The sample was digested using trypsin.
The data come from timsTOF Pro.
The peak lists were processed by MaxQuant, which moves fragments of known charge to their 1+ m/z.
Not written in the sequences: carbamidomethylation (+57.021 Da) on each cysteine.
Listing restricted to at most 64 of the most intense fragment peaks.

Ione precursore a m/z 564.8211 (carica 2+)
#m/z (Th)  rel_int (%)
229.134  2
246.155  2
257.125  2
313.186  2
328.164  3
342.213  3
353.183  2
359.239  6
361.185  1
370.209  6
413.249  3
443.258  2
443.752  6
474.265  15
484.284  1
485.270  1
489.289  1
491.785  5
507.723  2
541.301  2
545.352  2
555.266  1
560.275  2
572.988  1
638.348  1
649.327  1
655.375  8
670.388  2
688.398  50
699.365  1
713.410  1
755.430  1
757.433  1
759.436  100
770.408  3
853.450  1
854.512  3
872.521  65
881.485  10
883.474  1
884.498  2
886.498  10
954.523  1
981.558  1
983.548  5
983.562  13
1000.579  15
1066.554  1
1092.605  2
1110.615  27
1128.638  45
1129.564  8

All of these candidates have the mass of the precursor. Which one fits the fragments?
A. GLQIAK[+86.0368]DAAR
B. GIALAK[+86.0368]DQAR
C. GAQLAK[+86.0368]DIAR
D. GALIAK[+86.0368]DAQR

The peptide is GAQLAK[+86.0368]DIAR (C).

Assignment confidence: 0.90
Annotated peaks:
246.155 y2+
257.125 b3+
313.186 internal-AQL
342.213 y3-NH3+
353.183 b4-NH3+
359.239 y3+
370.209 b4+
474.265 y4+
491.785 y8-H2O++
638.348 b6-NH3+
655.375 b6+
670.388 y5-H2O+
688.398 y5+
759.436 y6+
770.408 b7+
854.512 y7-H2O+
872.521 y7+
883.474 b8+
954.523 b9+
983.548 y8-NH3+
1000.579 y8+
1128.638 precursor+